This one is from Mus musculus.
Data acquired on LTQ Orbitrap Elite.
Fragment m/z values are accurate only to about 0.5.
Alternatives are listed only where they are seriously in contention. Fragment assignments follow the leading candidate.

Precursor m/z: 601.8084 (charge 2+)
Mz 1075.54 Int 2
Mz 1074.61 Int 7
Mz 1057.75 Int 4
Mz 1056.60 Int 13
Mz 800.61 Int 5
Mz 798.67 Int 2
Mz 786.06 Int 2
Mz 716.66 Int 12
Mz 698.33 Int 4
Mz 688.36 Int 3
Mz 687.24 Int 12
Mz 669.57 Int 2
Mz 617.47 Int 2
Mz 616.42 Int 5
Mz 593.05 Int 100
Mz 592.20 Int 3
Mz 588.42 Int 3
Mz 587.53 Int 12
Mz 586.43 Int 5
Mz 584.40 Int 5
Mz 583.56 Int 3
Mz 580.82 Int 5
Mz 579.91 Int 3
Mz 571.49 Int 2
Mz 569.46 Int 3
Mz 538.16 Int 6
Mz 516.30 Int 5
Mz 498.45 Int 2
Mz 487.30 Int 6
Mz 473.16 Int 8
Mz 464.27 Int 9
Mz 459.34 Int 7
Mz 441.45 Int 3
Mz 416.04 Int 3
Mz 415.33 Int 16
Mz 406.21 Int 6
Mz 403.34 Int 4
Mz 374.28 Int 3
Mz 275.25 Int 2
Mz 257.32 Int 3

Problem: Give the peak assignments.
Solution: 275.25 [y2+ +KK]; 403.34 [y3+ +K]; 516.30 [y4+ +L]; 587.53 [y5+ +A]; 716.66 [y6+ +E]; 415.33 [y7++ +L]; 374.28 [b3+ +(-17.03)-C(+57.02)DD]; 487.30 [b4+ +L]; 616.42 [b5+ +E]; 687.24 [b6+ +A]; 1056.60 [b9+ +LKK]; 257.32 [y2-H2O+]; 498.45 [y4-H2O+]; 569.46 [y5-H2O+]; 459.34 [a4+]; 593.05 [p-H2O++]; 588.42 [y5+ isotope]; 617.47 [b5+ isotope]; 688.36 [b6+ isotope]; 1057.75 [b9+ isotope]

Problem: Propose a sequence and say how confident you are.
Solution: (-17.03)-C(+57.02)DDLEALKKK 99%